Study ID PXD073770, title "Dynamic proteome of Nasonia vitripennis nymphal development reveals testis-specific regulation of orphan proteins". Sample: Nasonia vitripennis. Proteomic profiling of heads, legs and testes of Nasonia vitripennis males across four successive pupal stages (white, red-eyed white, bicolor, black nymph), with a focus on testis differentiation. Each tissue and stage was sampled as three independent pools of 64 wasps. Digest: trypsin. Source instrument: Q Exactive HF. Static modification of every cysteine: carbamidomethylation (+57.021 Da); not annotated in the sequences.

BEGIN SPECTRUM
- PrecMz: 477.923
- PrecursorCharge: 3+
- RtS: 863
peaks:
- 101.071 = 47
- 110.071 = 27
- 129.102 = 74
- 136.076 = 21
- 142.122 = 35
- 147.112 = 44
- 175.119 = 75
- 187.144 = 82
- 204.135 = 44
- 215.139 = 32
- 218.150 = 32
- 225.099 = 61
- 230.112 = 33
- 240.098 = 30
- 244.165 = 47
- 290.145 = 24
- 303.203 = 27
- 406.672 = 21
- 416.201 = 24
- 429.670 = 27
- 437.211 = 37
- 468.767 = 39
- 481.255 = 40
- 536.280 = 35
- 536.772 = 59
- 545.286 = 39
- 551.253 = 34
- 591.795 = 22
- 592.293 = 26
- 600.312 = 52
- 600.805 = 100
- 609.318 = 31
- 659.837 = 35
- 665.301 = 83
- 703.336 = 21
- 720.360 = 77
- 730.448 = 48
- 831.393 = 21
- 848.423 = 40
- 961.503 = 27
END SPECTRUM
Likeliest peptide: LTQQLQNESSKR
Conf.: 99%
Modified residues: none | Theoretical neutral mass: 1430.7478 Da | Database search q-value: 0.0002 | Precursor neutral mass: 1430.747 Da | Order taken from the database: N7-K11
Interpreted peaks:
  600.805 y10-NH3++
  187.144 a2
  720.360 y6
  175.119 y1
  536.772 y9-NH3++
  600.312 y10-H2O++
  101.071 imm. Q
  848.423 y7
  481.255 y8++
  545.286 y9++
  536.280 y9-H2O++
  659.837 y11++
  230.112 int TQ
  215.139 b2
  609.318 y10++
  961.503 y8
  416.201 y7-NH3++
  703.336 y6-NH3
  831.393 y7-NH3